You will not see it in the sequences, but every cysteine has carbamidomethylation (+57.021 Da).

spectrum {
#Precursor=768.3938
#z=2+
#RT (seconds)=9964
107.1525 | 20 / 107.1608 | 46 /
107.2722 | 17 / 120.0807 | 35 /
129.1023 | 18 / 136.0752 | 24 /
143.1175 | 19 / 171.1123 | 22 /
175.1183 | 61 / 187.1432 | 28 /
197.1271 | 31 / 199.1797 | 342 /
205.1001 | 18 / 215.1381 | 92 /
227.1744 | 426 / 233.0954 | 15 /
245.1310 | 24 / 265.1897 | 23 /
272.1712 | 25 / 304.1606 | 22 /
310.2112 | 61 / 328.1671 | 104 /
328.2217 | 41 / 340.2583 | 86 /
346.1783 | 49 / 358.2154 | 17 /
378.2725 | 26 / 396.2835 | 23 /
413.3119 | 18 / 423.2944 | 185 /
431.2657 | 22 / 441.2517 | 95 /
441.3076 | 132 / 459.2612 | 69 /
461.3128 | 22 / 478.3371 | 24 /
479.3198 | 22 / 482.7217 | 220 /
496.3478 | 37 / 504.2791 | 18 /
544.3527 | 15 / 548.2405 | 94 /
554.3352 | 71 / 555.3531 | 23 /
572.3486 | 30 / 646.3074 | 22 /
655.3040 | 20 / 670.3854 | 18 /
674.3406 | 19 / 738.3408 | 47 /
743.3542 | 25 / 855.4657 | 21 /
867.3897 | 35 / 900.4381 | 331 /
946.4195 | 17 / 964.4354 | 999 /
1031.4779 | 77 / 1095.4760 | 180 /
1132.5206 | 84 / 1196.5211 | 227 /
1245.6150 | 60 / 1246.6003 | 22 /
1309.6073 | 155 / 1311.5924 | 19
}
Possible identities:
- LILTMPESM(ox)SLER	possible, 50%
- LILTMPESM(ox)SIER	possible, 50%
Matched peaks for the first candidate: [(175.12, "y(1)"), (187.14, "internal-LT-CO"), (197.13, "internal-LT-H2O"), (199.18, "a(2)"), (205.10, "internal-TM-CO"), (215.14, "internal-LT"), (227.17, "b(2)"), (233.10, "internal-TM"), (304.16, "y(2)"), (310.21, "internal-ILT-H2O"), (328.17, "internal-LTM-H2O"), (328.22, "internal-ILT"), (340.26, "b(3)"), (346.18, "internal-LTM"), (413.31, "a(4)"), (423.29, "b(4)-H2O"), (441.31, "b(4)"), (459.26, "internal-ILTM"), (482.72, "y(8)++"), (504.28, "y(4)"), (544.35, "a(5)"), (548.24, "y(9)++"), (554.34, "b(5)-H2O"), (572.35, "b(5)"), (646.31, "y(11)-H2O++"), (655.30, "y(11)++"), (674.34, "y(6)-CH4SO"), (738.34, "y(6)"), (867.39, "y(7)"), (900.44, "y(8)-CH4SO"), (946.42, "y(8)-H2O"), (964.44, "y(8)"), (1031.48, "y(9)-CH4SO"), (1095.48, "y(9)"), (1132.52, "y(10)-CH4SO"), (1196.52, "y(10)"), (1245.62, "y(11)-CH4SO"), (1309.61, "y(11)")]

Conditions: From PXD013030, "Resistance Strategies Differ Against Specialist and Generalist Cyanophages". Conditions of this sample: organism: Synechococcus; treatment: cyanophage infection. Proteolysis: trypsin. Acquisition: HCD on Q Exactive.